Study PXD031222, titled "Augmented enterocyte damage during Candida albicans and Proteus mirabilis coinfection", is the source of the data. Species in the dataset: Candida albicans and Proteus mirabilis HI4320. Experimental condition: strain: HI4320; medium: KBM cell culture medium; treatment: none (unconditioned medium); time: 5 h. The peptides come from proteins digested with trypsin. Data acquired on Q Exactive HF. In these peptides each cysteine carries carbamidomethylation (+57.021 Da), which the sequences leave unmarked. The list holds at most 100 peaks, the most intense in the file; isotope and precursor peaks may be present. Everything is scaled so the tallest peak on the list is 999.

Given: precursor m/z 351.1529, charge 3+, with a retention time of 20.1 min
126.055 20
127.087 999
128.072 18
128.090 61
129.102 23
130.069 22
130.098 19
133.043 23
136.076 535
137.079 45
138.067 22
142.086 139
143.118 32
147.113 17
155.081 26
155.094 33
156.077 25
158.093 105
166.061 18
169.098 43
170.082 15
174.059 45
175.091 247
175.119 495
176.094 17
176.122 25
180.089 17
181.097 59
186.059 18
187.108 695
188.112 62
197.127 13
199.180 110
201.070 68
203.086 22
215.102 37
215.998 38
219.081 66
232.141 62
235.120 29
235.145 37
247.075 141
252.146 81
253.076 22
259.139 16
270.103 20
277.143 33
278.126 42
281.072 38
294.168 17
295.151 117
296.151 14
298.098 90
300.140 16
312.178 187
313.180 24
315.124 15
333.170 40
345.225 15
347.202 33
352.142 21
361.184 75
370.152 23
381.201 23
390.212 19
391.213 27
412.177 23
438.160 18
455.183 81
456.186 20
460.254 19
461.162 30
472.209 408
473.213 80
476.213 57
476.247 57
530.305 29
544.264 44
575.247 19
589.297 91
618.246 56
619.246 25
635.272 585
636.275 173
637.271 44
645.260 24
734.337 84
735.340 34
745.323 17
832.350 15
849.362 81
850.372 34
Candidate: AMDVYCHR
Confidence: 99%
Chemical formula: C43H66N14O13S2; Precursor error: -0.6 ppm; Cleavages seen: 6 of 7; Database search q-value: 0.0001; Protein: Acetate kinase (ackA, B4EZD9); Protein's organism: Proteus mirabilis; Observed mass: 1050.437 Da
Assigned peaks:
imm(C(cam))	133.043
imm(Y)	136.076
imm(Y) isotope	137.079
y1-NH3	158.093
a2	175.091
y1	175.119
a2 isotope	176.094
y1 isotope	176.122
internal DV-CO	187.108
internal DV-CO isotope	188.112
b2	203.086
internal DV	215.102
internal MD-CO	219.081
internal MD	247.075
internal CH-CO	270.103
y2-H2O	294.168
y2-NH3	295.151
y2-NH3 isotope	296.151
internal CH	298.098
y2	312.178
y2 isotope	313.180
y3-NH3	455.183
y3-NH3 isotope	456.186
internal YCH	461.162
y3	472.209
y3 isotope	473.213
y4-NH3	618.246
y4-NH3 isotope	619.246
y4	635.272
y4 isotope	636.275
y5	734.337
y5 isotope	735.340
y6	849.362
y6 isotope	850.372